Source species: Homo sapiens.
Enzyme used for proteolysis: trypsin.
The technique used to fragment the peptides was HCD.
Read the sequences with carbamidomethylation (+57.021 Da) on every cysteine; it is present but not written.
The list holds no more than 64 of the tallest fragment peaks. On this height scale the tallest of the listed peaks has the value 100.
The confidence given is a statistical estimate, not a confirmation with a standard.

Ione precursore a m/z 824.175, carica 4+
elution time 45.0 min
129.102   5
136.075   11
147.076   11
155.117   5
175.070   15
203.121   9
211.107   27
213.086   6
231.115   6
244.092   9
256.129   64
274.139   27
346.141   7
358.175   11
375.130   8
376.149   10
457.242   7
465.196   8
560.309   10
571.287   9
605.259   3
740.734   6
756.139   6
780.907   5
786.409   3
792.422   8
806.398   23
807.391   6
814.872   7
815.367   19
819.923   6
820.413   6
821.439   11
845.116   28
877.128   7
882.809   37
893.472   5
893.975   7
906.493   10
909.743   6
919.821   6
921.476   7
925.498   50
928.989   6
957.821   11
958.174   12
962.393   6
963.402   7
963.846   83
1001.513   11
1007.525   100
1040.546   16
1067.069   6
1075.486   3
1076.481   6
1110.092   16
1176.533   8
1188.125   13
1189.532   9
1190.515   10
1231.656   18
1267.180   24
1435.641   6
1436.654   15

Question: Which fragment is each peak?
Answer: y27+++ at 1007.53, y26+++ at 963.85, b3-H2O at 256.13, y25+++ at 925.50, y23+++ at 882.81, y22+++ at 845.12, b3 at 274.14, y22++ at 1267.18, y21++ at 1231.66, y28+++ at 1040.55, y18++ at 1110.09, b2 at 175.07, y20++ at 1188.13, y21+++ at 821.44, a2 at 147.08, y8++ at 560.31, y24+++ at 906.49, VM-CO internal at 203.12, DGA internal at 244.09, y20+++ at 792.42, MDGA internal at 375.13, y14++ M+1 at 893.98, VMD internal at 346.14, y15++ at 928.99, prec-NH3++++ at 819.92, b24+++ at 820.41, VM internal at 231.12, y1-H2O at 129.10, y14++ at 893.47, y12++ at 786.41

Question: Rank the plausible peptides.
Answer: SSVMDGAIASGVSKFATLSLHDRKERHHEK
Conf.: confident, 99%

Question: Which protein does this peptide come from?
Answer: WD repeat-containing protein 20 (WDR20, Q8TBZ3), residues 447 to 476.

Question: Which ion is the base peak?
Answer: m/z 1007.525, ion y27+++, the last 27 residues (MDGAIASGVSKFATLSLHDRKERHHEK), charge 3+.

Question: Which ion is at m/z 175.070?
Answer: The peak at m/z 175.070 is b2: the first 2 residues (SS), charge 1+.